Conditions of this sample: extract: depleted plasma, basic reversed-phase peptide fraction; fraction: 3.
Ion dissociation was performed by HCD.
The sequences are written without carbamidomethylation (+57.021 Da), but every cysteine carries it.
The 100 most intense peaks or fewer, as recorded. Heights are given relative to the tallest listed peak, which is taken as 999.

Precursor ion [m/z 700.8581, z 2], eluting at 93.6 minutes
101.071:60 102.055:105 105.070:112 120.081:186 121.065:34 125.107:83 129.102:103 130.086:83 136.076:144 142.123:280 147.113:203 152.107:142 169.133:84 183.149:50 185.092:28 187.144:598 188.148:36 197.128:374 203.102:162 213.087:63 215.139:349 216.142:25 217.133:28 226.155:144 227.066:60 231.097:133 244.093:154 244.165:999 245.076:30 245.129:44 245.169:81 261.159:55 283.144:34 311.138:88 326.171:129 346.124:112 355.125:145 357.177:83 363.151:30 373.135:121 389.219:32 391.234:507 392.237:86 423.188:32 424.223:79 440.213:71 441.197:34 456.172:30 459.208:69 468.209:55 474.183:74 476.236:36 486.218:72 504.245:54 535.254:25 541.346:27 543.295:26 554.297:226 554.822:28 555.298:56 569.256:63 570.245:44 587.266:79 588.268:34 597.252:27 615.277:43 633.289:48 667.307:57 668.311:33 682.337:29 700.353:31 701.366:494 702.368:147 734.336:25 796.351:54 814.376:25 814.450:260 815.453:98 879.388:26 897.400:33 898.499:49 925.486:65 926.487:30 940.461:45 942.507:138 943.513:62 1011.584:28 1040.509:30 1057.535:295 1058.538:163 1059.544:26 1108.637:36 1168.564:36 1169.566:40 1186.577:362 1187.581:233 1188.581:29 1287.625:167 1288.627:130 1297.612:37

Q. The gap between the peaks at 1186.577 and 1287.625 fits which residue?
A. Subtraction gives 101.048, which matches the residue mass of threonine (T) (101.048).

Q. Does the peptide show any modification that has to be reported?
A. No.

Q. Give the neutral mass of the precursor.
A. Using (m/z − 1.00728) × 2, the mass is 1399.702 Da.

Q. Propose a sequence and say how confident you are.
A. LTEDQIFYFPK
ID confidence: 99%

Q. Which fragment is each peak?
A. y2 at 244.17; a2 at 187.14; y3 at 391.23; b2-H2O at 197.13; y9 at 1186.58; b2 at 215.14; y8 at 1057.54; y6 at 814.45; y9 M+1 at 1187.58; y4 at 554.30; y1 at 147.11; imm. F at 120.08; y10 at 1287.63; y8 M+1 at 1058.54; TE-CO internal at 203.10; DQ internal at 244.09; EDQ-H2O internal at 355.13; imm. Y at 136.08; y2-H2O at 226.16; y7 at 942.51; TE internal at 231.10; y10 M+1 at 1288.63; b3-H2O at 326.17; EDQ internal at 373.14; TED internal at 346.12; imm. E at 102.06; y1-H2O at 129.10; y6 M+1 at 815.45; FY internal at 311.14; y3 M+1 at 392.24; DQI internal at 357.18; y1-NH3 at 130.09; y2 M+1 at 245.17; IFY internal at 424.22; b5 at 587.27; TEDQ internal at 474.18; EDQI internal at 486.22; b4 at 459.21; y7-NH3 at 925.49; TE-H2O internal at 213.09; b5-H2O at 569.26; y7 M+1 at 943.51; imm. Q at 101.07; ED-H2O internal at 227.07; y4 M+1 at 555.30; IF internal at 261.16; DQIF internal at 504.25; b5-NH3 at 570.25; FP internal at 245.13; y9-H2O M+1 at 1169.57; y9-H2O at 1168.56; a2 M+1 at 188.15; b4-H2O at 441.20; FY-CO internal at 283.14; b5 M+1 at 588.27; QIF internal at 389.22; ED internal at 245.08; y7-NH3 M+1 at 926.49; y8-NH3 at 1040.51; y9 M+2 at 1188.58; b6-H2O at 682.34; FP-CO internal at 217.13; y8 M+2 at 1059.54; b2 M+1 at 216.14

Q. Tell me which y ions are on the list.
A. y1, y2, y3, y4, y6, y7, y8, y9 and y10.

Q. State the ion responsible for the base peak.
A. mz=244.165; ion=y2; description=the last 2 residues (PK), charge 1+

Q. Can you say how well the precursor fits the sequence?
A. Since the calculated m/z is 700.8585, the error works out to -0.5 ppm.